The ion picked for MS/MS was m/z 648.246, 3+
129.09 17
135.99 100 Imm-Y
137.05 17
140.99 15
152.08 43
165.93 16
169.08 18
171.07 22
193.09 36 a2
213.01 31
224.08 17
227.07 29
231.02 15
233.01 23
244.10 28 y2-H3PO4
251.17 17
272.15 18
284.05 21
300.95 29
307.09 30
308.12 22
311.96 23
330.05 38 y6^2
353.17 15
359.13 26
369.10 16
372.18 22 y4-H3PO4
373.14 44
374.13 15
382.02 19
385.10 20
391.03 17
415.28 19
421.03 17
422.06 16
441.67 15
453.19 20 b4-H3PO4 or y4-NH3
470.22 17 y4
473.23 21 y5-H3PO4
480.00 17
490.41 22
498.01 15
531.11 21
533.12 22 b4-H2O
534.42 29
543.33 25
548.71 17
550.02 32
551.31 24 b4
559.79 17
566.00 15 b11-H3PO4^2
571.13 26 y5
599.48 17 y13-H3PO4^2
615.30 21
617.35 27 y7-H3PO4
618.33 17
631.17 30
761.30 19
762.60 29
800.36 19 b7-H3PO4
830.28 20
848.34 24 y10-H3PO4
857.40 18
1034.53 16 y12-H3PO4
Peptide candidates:
- GYYS[Phospho]PYSVSGSGSTAGS[Phospho]R - 0.95
Monoisotopic mass: 1941.7183 Da
Protein: Plectin (Plec, Q9QXS1)
Residues: 4617-4634
Protein's organism: Mus musculus
Observed mass: 1941.716 Da

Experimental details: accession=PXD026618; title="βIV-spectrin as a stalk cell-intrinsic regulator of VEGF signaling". Species: Mus musculus. Sample conditions: material: endothelial cells; extract: phosphopeptide enrichment, TiO2. The instrument was Orbitrap Fusion Lumos. Low-resolution MS/MS; allow 0.5 m/z on fragment masses.